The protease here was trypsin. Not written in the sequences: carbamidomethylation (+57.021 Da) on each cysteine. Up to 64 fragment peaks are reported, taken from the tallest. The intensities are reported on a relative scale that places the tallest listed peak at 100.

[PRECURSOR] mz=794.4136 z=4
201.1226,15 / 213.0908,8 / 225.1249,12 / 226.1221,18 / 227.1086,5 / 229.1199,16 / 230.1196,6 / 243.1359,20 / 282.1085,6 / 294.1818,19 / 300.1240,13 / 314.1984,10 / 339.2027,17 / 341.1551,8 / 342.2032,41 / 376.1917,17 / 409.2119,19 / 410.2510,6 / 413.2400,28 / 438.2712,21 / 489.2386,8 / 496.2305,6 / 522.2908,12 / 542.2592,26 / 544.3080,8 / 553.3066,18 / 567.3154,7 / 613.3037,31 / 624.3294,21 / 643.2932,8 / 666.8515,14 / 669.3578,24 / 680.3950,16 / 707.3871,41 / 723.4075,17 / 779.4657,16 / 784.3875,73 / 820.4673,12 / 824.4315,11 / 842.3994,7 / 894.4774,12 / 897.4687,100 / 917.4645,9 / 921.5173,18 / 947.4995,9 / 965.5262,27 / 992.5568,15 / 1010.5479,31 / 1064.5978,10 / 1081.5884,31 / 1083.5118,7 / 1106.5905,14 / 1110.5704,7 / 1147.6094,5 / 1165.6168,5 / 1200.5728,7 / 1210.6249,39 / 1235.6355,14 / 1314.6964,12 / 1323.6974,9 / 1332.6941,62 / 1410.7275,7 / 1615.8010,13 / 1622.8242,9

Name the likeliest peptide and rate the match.
EVLPQLVDAVTSAQTPDSLEAILDFLDFK
Posterior probability: 98%

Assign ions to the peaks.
{"y2": 294.1818, "y3": 409.2119, "y4": 522.2908, "y5": 669.3578, "y6": 784.3875, "y7": 897.4687, "y8": 1010.5479, "y9": 1081.5884, "y10": 1210.6249, "y12": 1410.7275, "y14": 1622.8242, "b2": 229.1199, "b3": 342.2032, "b5": 567.3154, "b6": 680.3950, "b7": 779.4657, "b8": 894.4774, "b9": 965.5262, "b10": 1064.5978, "b13": 1323.6974, "y8-H2O": 992.5568, "y16-H2O 2+": 917.4645, "b12-NH3": 1235.6355, "a2": 201.1226, "internal-LPQ": 339.2027, "internal-AILD": 413.2400, "internal-VLPQ": 438.2712, "internal-PQLVDA": 624.3294}

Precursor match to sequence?
We calculate m/z 794.4169, so the error is -4.1 ppm.

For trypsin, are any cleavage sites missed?
No site was missed.